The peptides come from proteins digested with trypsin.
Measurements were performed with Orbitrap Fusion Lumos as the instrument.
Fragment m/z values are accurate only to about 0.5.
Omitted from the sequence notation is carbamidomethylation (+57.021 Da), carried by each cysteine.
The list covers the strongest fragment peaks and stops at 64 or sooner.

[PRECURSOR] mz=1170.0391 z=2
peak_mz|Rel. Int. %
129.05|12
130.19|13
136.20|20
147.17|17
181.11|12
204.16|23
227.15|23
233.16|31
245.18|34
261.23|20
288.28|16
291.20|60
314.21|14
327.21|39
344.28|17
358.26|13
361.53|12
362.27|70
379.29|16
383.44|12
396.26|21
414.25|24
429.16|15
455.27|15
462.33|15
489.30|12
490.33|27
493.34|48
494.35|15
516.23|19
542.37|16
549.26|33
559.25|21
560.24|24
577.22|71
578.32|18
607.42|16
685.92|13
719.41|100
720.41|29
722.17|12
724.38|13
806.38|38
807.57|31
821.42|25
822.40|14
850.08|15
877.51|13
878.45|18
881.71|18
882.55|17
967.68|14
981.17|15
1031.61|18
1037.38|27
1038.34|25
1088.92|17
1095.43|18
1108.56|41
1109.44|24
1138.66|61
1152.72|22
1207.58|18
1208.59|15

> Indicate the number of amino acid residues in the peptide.
22 residues in total.

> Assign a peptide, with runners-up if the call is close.
YPTQSPM[Oxidation]PLTVACASPEMASGK
ID confidence: confident

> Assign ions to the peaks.
147.17: y(1), 204.16: y(2), 291.20: y(3), 493.34: y(5), 719.41: y(7), 806.38: y(8), 877.51: y(9), 1037.38: y(10), 1108.56: y(11), 1207.58: y(12), 261.23: b(2), 490.33: b(4), 577.22: b(5), 821.42: b(7), 1031.61: b(9), 130.19: y(1)-NH3, 559.25: b(5)-H2O, 560.24: b(5)-NH3, 233.16: a(2), 462.33: a(4), 344.28: y(4)-H2O or b(3)-H2O, 362.27: y(4) or b(3), 494.35: y(5) isotope, 578.32: b(5) isotope, 720.41: y(7) isotope, 822.40: b(7) isotope, 1109.44: y(11) isotope, 1208.59: y(12) isotope

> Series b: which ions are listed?
b2, b4, b5, b7 and b9.

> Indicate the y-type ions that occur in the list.
y1, y2, y3, y5, y7, y8, y9, y10, y11 and y12.

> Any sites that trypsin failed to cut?
No, none.

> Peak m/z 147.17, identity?
Ion: y(1). m/z: 147.17. Corresponds to the last residue (K), charge 1+.